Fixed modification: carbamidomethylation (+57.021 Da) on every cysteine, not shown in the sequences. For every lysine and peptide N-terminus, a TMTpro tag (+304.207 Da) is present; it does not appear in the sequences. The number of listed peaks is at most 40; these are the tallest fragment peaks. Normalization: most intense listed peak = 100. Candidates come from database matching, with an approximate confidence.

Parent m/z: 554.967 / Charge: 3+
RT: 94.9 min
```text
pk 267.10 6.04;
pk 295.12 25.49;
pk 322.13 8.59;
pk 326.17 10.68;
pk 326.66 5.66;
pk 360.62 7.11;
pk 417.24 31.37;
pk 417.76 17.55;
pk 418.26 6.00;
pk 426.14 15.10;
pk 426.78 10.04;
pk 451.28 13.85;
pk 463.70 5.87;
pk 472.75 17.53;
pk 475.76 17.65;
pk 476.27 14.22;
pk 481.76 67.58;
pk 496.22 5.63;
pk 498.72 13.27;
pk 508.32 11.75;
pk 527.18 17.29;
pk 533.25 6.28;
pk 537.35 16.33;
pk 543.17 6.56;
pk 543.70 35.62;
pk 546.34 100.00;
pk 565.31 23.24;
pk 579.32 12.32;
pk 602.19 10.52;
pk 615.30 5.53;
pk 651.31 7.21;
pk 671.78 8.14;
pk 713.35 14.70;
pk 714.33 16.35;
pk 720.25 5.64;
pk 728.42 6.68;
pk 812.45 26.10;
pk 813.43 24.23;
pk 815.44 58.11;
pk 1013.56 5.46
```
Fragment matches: [(322.13, "y2"), (713.35, "y5"), (812.45, "y6"), (463.70, "y7++"), (651.31, "b3"), (426.14, "b5++"), (475.76, "b6++"), (533.25, "b7++"), (671.78, "b9++"), (720.25, "b4-H2O"), (417.24, "y3-H2O or b5-H2O++")]
Best hit: M(+15.99)AQSIVDYIFR - 0.90
Modified residues: oxidation on M1
Matched intensity: 20%
Bonds covered: 6 of 10
Precursor neutral mass: 1661.879 Da

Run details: The sample is from Streptomyces formicae. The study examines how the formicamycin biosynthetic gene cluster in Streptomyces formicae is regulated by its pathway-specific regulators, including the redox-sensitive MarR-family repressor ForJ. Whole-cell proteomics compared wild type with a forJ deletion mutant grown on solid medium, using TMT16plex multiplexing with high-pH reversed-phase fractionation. Sample conditions: material: whole-cell biomass; medium: SFM agar; time: 5 days growth. The sample was digested using trypsin. Fragment spectra were generated by CID and measured on Orbitrap Eclipse. Expect fragment mass errors of up to 0.5 m/z.